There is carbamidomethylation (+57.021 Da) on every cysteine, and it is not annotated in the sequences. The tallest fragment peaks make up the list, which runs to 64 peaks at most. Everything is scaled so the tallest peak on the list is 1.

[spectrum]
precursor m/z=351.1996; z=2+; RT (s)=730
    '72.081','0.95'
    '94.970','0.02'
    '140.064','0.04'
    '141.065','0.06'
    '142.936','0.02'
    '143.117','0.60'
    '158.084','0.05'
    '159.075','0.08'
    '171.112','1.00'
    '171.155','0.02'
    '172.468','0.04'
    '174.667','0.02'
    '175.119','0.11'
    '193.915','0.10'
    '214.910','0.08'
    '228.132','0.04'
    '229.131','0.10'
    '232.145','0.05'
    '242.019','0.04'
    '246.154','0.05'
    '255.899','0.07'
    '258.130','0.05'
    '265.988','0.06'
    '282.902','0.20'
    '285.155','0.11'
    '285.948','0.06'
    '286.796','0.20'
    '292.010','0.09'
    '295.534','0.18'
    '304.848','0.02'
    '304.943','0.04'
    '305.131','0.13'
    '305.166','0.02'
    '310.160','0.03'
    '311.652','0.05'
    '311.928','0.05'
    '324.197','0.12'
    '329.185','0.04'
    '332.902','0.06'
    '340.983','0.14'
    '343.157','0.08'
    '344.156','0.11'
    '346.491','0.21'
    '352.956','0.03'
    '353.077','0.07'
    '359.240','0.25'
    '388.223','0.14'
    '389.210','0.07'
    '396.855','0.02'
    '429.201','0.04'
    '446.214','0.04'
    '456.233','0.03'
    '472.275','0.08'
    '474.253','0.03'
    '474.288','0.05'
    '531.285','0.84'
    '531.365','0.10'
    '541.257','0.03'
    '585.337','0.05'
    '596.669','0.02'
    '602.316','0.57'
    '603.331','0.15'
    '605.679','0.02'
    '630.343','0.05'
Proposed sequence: VAGDIAR
Match confidence: 98%
Other contenders: nothing close
Theoretical neutral mass: 700.3868 Da; Bonds covered: 6 of 6; From protein: Archaeal Lon protease (lonB, I3R2K5); Position in protein: 434-440; Stretches of unproven order: none
Ion assignments: 72.081 (immonium V), 143.117 (a2), 171.112 (b2), 175.119 (y1), 228.132 (b3), 229.131 (y2-NH3), 246.154 (y2), 343.157 (b4), 359.240 (y3), 531.285 (y5), 602.316 (y6)

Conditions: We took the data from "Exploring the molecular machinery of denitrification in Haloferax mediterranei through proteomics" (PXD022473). The sample under study is from Haloferax mediterranei ATCC 33500. The sample: strain: R-4 (ATCC 33500); material: membrane fraction (detergent micelles); genotype: wild type; treatment: anaerobic with 50 mM nitrate (denitrifying); time: 6 days anaerobic incubation; medium: 20% salt water with 0.5% yeast extract; extract: Triton X-100 solubilised membrane proteins; method: reversed-phase peptide LC, positive ESI QTOF, Auto MS/MS. Digested with trypsin. Fragmentation was carried out by CID.